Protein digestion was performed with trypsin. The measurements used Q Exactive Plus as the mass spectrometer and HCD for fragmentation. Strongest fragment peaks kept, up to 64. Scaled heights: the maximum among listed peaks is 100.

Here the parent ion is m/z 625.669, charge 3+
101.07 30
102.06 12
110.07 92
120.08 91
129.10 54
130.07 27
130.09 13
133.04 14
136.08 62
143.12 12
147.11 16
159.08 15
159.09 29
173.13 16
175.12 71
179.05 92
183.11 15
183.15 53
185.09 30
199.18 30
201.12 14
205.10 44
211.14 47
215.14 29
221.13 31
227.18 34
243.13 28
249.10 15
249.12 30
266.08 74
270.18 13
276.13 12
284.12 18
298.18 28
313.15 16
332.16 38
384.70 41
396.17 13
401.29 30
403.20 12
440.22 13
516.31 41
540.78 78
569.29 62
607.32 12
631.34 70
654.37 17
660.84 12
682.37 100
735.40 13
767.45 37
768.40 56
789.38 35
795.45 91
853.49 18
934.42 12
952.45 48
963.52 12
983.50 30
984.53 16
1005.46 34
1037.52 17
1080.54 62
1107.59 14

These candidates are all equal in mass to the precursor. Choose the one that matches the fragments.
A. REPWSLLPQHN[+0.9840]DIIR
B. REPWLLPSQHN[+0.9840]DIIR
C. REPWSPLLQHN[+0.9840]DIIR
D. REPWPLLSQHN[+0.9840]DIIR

B - REPWLLPSQHN[+0.9840]DIIR. In terms of matched b and y ions, the counts are 8 for A, 13 for B, 8 for C and 9 for D.

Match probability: 99%
Explained peaks: 682.37 (b5); 110.07 (imm. H); 795.45 (b6); 540.78 (y9²⁺); 175.12 (y1); 631.34 (y5); 569.29 (b4); 1080.54 (y9); 768.40 (y6); 384.70 (y6²⁺); 516.31 (y4); 767.45 (a6); 401.29 (y3); 983.50 (y8); 101.07 (imm. Q); 159.09 (imm. W); 298.18 (int LPS); 654.37 (a5); 313.15 (int PSQ); 1107.59 (b9); 440.22 (y7-NH3²⁺); 102.06 (imm. E)